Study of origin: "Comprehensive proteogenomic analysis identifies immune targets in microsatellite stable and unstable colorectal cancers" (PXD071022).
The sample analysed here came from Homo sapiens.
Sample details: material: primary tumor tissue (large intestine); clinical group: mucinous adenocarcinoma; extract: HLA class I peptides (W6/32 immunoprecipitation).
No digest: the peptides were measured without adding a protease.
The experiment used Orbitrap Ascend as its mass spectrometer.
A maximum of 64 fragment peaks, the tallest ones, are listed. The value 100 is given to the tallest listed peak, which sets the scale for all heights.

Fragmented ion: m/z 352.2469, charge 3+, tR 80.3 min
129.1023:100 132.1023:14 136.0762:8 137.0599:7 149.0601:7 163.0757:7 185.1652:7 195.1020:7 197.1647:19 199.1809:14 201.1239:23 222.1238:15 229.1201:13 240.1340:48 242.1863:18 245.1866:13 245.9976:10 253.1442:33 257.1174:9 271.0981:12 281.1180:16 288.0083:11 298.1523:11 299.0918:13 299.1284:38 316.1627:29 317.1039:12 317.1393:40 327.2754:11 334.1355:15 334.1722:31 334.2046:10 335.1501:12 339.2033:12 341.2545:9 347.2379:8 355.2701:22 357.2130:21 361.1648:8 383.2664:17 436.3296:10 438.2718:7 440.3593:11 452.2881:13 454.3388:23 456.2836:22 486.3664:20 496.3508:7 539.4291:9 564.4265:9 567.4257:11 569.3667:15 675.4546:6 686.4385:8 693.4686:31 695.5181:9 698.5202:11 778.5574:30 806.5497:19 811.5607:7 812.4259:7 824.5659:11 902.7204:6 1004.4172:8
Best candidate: VEKVIKILI
Assignment confidence: moderate
Lower-ranked matches: KEVLVIKLI, very weak
Fragment assignments (top candidate): a2 at 201.1239 | b4 at 456.2836 | b3 at 357.2130 | y4 at 486.3664 | b5 at 569.3667 | y1 at 132.1023 | y2 at 245.1866 | b2 at 229.1201 | b3-H2O at 339.2033 | y6 at 698.5202 | b4-H2O at 438.2718